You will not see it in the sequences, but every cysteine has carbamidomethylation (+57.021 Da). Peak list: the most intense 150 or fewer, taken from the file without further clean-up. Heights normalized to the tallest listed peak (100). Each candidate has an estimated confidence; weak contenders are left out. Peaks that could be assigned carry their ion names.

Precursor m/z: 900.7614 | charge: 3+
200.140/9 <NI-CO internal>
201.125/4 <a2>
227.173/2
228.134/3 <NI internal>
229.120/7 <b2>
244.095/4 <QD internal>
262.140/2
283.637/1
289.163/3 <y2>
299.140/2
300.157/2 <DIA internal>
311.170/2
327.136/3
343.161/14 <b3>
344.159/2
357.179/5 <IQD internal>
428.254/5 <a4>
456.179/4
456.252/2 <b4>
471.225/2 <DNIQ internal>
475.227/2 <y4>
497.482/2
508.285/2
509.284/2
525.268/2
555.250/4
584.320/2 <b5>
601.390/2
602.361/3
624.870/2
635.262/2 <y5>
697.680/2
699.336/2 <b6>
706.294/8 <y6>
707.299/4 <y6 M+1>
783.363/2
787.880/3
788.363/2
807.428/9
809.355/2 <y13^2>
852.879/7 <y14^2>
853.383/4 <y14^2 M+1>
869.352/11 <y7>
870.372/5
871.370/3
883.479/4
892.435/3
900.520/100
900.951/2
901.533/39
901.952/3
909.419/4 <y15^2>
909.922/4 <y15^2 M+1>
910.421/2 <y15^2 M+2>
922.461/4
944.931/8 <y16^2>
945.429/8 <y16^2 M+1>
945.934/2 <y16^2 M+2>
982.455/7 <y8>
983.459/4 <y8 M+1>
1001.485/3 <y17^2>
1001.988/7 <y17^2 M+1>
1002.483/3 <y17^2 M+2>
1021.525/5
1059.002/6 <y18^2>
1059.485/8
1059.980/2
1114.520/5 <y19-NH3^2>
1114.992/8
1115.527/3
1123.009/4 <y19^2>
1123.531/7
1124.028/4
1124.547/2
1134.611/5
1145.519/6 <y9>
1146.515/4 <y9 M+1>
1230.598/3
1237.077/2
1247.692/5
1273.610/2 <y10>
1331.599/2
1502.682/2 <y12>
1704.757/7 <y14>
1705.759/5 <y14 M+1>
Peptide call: IDNIQDIAISDNDKYIYACGENR
Reliability: 99%
Molecular formula: C114H178N32O42S | Calculated monoisotopic mass: 2699.2497 Da | Error: +4.7 ppm | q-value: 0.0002 | Observed mass: 2699.262 Da | Residues the ladder does not order: I1-D2, N12-D13, G20-E21, N22-R23
Likely co-fragmented peptide: YYEVILVDPNHNAVR/2 at m/z 901.47, with b2 at 327.136, b3 at 456.179, b4 at 555.250, y7 at 807.428, y8 at 922.461, y9 at 1021.525, y10 at 1134.611, y11 at 1247.692

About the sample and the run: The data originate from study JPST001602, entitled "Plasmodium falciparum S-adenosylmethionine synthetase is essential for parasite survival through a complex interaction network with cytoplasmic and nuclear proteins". The sample: organism: Plasmodium falciparum; strain: NF54; extract: streptavidin pull-down of biotinylated proteins; method: nanoLC-MS/MS Orbitrap Exploris 480 DDA positive mode. Enzymatic digestion was performed using trypsin. Ions fragmented via HCD.